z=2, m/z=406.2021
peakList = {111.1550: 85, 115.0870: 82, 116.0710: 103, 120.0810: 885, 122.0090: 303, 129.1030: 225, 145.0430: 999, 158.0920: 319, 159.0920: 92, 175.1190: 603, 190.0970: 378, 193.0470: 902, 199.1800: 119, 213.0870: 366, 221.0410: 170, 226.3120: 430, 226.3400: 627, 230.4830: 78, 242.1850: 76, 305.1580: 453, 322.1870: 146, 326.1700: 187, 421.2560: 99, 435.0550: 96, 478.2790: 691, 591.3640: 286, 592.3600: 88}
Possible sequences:
* C[+45.9877]ALGVFR (prob. 0.99)
Modifications: methylthio (MMTS) blocking on C1
Chemical formula: C35H58N10O8S2
Calculated monoisotopic mass: 810.3881 Da
Explained intensity: 55%
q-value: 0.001
From protein: 26S proteasome non-ATPase regulatory subunit 2 (PSMD2, Q13200)
Residues: 251-257
Taxon: Homo sapiens
Observed mass: 810.390 Da
Order not fixed by the main ion series: C1-A2
Ions assigned: [(120.0810, "Imm-F"), (122.0090, "a1"), (158.0920, "y1-NH3"), (175.1190, "y1"), (193.0470, "a2"), (221.0410, "b2"), (305.1580, "y2-NH3"), (322.1870, "y2"), (421.2560, "y3"), (478.2790, "y4"), (591.3640, "y5")]

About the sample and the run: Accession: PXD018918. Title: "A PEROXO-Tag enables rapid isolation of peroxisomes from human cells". The sample is from Homo sapiens. The study introduces a peroxisome-targeted 3XHA epitope tag (PEROXO-Tag) and an anti-HA immunoprecipitation workflow for rapid isolation of peroxisomes from HEK293T cells, characterised by proteomics. Recorded for this sample: strain: HEK293T; material: whole-cell lysate; extract: none (whole-cell digest); pool: Control-PEROXO and HA-PEROXO cells combined, high pH fractionated. Proteins were subjected to digestion with trypsin. MS/MS acquired on Q Exactive HF-X.